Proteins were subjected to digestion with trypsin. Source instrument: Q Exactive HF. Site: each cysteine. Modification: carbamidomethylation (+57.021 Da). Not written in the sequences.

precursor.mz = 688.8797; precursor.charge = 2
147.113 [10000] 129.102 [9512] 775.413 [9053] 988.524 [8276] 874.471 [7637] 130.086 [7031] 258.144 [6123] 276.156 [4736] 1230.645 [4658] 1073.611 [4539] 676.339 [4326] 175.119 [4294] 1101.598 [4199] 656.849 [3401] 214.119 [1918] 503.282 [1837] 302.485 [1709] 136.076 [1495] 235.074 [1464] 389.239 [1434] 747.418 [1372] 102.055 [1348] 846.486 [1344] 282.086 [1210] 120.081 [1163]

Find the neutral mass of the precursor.
The neutral mass is 1375.745 Da, from (m/z − 1.00728) × 2.

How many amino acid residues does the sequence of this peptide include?
It has 11 residues.

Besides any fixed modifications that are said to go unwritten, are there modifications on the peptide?
Nope.

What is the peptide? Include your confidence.
RVEYQVVNLEK (prob. 99%)

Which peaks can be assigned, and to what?
ion	m/z
y1	147.113
y2	276.156
y3	389.239
y4	503.282
b5	676.339
b6	775.413
b7	874.471
b8	988.524
b9	1101.598
b10	1230.645
y1-H2O	129.102
y1-NH3	130.086
y2-H2O	258.144
a6	747.418
a7	846.486
a9	1073.611
VN internal	214.119
immonium E	102.055
immonium Y	136.076

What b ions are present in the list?
b5, b6, b7, b8, b9 and b10.

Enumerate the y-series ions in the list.
y1, y2, y3 and y4.